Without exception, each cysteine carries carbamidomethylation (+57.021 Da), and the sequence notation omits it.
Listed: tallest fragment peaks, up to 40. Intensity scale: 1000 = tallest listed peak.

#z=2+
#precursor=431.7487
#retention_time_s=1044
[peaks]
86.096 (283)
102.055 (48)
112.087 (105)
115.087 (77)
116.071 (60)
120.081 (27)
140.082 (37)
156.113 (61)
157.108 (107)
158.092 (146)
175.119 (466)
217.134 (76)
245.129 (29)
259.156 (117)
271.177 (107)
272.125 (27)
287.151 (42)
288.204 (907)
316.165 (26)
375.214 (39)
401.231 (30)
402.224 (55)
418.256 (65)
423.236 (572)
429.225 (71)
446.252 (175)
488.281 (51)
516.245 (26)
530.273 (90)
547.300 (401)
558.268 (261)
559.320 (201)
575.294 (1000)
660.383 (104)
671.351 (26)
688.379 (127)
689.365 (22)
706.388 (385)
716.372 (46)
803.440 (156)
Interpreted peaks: 175.12 y1, 288.20 y2, 488.28 y4, 559.32 y5, 706.39 y6, 375.21 b3, 446.25 b4, 575.29 b5, 688.38 b6, 157.11 y1-H2O, 158.09 y1-NH3, 271.18 y2-NH3, 689.37 y6-NH3, 287.15 b2-NH3, 429.23 b4-NH3, 558.27 b5-NH3, 671.35 b6-NH3, 418.26 a4, 547.30 a5, 660.38 a6, 423.24 prec-NH3++, 272.13 int AAE, 86.10 Imm-L/I, 102.06 Imm-E, 112.09 Imm-R-NH3, 120.08 Imm-F
Sequences that fit: {"RFAAEIR": 0.99}
Mods: none | Molecular formula: C38H63N13O10 | Error: +0.9 ppm | Backbone bonds with an ion: 6 of 6 | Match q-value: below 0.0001 | Species: Toxoplasma gondii | Neutral mass: 861.483 Da | Stretches of unproven order: none

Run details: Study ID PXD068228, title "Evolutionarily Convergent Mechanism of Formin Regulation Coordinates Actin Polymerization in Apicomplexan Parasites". Species: Toxoplasma gondii ME49. Recorded for this sample: strain: ME49; extract: in-gel tryptic digest. The proteins underwent trypsin digestion. The measurements were made on Orbitrap Eclipse.